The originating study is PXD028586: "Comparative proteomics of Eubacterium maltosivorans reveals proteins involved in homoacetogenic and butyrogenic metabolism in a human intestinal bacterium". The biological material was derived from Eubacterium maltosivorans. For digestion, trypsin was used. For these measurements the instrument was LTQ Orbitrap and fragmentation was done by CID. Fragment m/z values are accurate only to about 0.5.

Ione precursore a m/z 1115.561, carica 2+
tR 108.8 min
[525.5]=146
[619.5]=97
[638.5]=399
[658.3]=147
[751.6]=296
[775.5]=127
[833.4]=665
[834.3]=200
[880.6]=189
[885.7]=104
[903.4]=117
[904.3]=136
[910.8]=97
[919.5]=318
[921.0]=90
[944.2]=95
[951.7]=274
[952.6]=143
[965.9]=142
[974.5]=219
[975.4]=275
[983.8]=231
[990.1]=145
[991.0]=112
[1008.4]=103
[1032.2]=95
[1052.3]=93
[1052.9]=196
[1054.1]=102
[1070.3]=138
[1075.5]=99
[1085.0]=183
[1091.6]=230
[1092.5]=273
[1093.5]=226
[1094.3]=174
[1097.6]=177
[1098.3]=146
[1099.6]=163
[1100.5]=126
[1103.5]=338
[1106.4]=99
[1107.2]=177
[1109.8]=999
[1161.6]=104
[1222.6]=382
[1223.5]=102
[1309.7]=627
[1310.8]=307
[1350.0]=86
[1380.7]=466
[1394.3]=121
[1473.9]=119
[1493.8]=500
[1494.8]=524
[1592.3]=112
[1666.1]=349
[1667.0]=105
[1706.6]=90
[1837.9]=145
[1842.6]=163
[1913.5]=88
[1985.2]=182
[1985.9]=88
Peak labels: 525.5: y5, 638.5: y6, 751.6: y7, 833.4: b8-17 or y17(2+), 880.6: y8, 903.4: b9-18, 919.5: y19(2+), 951.7: y9, 952.6: y9 isotope, 983.8: y20(2+), 1008.4: b10, 1052.9: y10, 1054.1: y10 isotope, 1103.5: b11-18, 1109.8: y11, 1161.6: b12-17, 1222.6: y12, 1223.5: y12 isotope, 1309.7: y13, 1310.8: y13 isotope, 1380.7: y14, 1493.8: y15, 1666.1: y17, 1667.0: y17 isotope, 1837.9: y19, 1985.2: b20
Suggested sequence: TYQGDGDLASIGTAEIIHAAAR
Reliability: 99%
Elemental formula: C95H152N28O34
Calculated mass: 2229.1026 Da
Intensity explained: 57%
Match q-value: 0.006
Source protein: 2-oxoglutarate oxidoreductase (CPZ25_019425, A0A4V1GMI4)
Position in protein: 90-111
Protein's organism: Eubacterium maltosivorans
Precursor neutral mass: 2229.107 Da
Specificity: one end was not made by the enzyme
Residues the ladder does not order: T1-Y2, G4-D5, G6-D7, H18-A20, A21-R22